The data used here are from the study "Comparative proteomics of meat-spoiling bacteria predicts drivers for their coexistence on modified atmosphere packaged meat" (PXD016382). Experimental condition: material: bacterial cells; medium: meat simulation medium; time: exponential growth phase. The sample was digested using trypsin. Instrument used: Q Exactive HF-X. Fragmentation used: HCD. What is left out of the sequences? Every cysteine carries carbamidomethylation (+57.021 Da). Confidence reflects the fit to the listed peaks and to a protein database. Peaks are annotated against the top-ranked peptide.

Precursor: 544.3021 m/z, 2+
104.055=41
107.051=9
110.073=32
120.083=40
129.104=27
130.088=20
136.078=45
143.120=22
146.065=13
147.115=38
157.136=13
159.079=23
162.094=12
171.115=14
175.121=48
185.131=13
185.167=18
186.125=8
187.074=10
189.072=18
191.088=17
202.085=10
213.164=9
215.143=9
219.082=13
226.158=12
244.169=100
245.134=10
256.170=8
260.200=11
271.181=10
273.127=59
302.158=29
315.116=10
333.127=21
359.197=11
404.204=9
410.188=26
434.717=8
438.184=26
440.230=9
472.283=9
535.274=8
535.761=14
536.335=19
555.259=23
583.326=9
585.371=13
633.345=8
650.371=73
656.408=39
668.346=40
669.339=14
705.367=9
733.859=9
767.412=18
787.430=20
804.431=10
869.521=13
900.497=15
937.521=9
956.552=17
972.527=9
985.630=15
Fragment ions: 147.115 (y1), 244.169 (y2), 359.197 (y3), 472.283 (y4), 585.371 (y5), 656.408 (y6), 869.521 (y8), 956.552 (y9), 219.082 (b2), 333.127 (b3), 129.104 (y1-H2O), 130.088 (y1-NH3), 226.158 (y2-H2O), 315.116 (b3-H2O), 191.088 (a2), 104.055 (imm M)
Proposed peptide: MSNVALLDPK
Confidence: confident
Modifications: none
Formula: C47H82N12O15S
Precursor mass error: +14.1 ppm
Share of listed intensity explained: 31%
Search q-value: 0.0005
Protein's organism: Brochothrix thermosphacta
Precursor neutral mass: 1086.590 Da
Termini: one end was not made by the enzyme
Residues whose order the peaks leave open: none